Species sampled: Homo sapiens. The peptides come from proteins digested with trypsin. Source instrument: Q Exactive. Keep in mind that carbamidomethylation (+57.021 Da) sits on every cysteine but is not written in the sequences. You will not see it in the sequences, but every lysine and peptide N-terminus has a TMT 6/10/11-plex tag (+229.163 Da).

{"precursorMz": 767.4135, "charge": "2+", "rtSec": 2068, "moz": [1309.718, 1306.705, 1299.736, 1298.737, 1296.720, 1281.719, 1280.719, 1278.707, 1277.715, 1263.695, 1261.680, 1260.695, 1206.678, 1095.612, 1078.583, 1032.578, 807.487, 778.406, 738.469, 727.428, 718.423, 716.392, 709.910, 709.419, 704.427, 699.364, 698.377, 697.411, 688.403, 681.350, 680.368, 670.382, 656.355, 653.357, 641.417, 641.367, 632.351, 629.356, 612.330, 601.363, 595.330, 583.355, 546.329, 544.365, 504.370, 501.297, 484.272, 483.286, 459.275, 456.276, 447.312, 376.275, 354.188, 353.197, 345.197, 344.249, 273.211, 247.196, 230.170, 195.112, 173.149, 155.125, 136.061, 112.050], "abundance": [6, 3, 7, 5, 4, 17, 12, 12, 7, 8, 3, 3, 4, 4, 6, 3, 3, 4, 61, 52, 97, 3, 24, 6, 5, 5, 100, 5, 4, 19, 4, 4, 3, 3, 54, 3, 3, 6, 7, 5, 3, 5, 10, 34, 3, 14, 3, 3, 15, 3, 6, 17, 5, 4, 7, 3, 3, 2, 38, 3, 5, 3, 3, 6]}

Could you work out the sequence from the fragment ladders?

A precursor at m/z 767.4135 with charge 2+ means a neutral mass of 1532.812 Da.

y series, reading in from the C-terminus, initial value water plus a proton (19.018):
y1 376.275: +357.257 = K(+229.16)
y2 447.312: +71.037 = A
y3 544.365: +97.053 = P
y4 641.417: +97.052 = P
y5 738.469: +97.052 = P
Remainder from the last y ion to MH+: 795.35 = a gap, not read here

b series, read from the N-terminus, starting from a proton (1.007):
b1 345.197: +344.190 = D with the terminal +229.16
b2 501.297: +156.100 = R
b3 629.356: +128.059 = Q

Across the two ladders, b 629.356 to the complement of y 738.469: 167.00 = S(+79.97)

DRQS[Phospho]PPPAK matches; calculated mass 1532.812 Da.

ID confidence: 0.99
Fragment assignments: y1 = 376.275; y2 = 447.312; y3 = 544.365; y4 = 641.417; y5 = 738.469; b1 = 345.197; b2 = 501.297; b3 = 629.356; y6-H3PO4 = 807.487; y8-H3PO4 2+ = 546.329; b2-H2O = 483.286; b2-NH3 = 484.272; b3-NH3 = 612.330; b4-H3PO4 = 698.377; a3 = 601.363; parent-H3PO4 2+ = 718.423; int PP = 195.112; intact tag = 230.170